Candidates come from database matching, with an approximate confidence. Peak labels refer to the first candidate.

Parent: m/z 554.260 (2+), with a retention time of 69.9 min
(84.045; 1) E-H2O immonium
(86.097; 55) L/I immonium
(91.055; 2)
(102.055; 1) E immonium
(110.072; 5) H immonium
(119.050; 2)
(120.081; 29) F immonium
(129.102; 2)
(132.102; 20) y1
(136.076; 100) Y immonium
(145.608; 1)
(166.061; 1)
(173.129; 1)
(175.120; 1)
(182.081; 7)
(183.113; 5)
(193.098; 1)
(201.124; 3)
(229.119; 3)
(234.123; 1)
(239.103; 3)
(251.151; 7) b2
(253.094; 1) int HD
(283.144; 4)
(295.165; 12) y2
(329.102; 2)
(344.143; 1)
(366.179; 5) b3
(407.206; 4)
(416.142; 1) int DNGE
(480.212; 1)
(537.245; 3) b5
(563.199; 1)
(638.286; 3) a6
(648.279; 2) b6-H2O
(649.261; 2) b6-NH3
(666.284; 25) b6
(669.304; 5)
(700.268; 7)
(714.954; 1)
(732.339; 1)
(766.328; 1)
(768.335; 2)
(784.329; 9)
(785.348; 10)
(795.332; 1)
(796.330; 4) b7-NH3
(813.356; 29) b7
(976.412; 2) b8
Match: IHDNGEFYL
Assignment confidence: 0.99
Theoretical neutral mass: 1106.5033 Da
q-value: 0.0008
Protein's organism: Homo sapiens
Measured neutral mass: 1106.505 Da
Order taken from the database: I1-H2, N4-G5

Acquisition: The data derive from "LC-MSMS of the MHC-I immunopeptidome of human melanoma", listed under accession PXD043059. Source species: Homo sapiens. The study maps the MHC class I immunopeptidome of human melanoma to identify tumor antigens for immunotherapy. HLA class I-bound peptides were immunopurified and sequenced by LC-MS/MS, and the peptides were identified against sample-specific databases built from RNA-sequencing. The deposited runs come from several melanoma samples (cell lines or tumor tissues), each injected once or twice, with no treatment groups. Sample details: extract: MHC class I immunoprecipitated peptides. Digestion enzyme: none used. The data come from orbitrap.